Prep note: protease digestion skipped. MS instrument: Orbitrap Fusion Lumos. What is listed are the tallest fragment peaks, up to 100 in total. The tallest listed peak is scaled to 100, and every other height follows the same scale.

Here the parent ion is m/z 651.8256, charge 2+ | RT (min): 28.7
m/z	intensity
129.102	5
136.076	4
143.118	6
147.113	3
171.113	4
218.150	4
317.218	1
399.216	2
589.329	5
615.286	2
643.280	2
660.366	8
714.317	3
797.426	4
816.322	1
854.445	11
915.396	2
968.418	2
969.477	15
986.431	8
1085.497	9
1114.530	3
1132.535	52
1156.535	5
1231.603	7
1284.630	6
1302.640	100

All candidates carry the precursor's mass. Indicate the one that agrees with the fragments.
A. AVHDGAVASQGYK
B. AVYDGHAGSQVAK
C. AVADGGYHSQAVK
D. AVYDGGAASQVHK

B.

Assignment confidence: very high, 99%
Fragment assignments: y(1) (147.113), y(2) (218.150), y(3) (317.218), y(6) (589.329), y(7) (660.366), y(8) (797.426), y(8)(2+) (399.216), y(9) (854.445), y(10) (969.477), y(11) (1132.535), y(12) (1231.603), b(2) (171.113), b(6) (643.280), b(7) (714.317), b(10) (986.431), b(11) (1085.497), b(12) (1156.535), y(1)-18 (129.102), y(11)-18 (1114.530), b(10)-18 (968.418), a(2) (143.118), a(6) (615.286), precursor (1302.640), Imm-Y (136.076)